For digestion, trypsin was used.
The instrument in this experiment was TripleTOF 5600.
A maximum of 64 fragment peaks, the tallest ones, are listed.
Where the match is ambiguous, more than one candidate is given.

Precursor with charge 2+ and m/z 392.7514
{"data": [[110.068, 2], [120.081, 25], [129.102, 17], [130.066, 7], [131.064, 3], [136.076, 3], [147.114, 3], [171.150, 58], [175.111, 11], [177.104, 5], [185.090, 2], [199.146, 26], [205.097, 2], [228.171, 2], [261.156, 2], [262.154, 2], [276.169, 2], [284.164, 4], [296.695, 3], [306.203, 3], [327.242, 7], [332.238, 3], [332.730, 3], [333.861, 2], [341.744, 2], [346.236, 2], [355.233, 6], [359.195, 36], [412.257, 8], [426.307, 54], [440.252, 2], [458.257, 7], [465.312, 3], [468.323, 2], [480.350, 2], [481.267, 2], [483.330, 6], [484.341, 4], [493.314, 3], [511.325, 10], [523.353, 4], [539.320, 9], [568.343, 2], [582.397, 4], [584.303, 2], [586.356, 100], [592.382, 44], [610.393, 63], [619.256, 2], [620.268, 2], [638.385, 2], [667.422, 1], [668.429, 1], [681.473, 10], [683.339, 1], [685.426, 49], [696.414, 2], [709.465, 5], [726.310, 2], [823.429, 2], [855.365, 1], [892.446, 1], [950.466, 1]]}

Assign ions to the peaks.
175.11 = y2; 359.20 = y4; 458.26 = y5; 586.36 = y6; 685.43 = y7; 199.15 = b2; 327.24 = b3; 426.31 = b4; 523.35 = b5; 610.39 = b6; 709.47 = b7; 355.23 = b7 2+; 440.25 = y5-H2O; 568.34 = y6-H2O; 667.42 = y7-H2O; 592.38 = b6-H2O; 296.70 = b6-H2O 2+; 171.15 = a2; 582.40 = a6; 185.09 = PS internal; 228.17 = VK internal; 412.26 = KVPS internal

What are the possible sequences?
VVKVPSVG
Estimated probability: 99%
Could also be: none close

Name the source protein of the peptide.
Protease inhibitor protein (E5676_scaffold434G001250, A0A5A7U4U0), residues 64 to 71.

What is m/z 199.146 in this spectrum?
m/z 199.146 = b2; the first 2 residues (VV), charge 1+.

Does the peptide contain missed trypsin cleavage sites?
Missed after K3; count 1.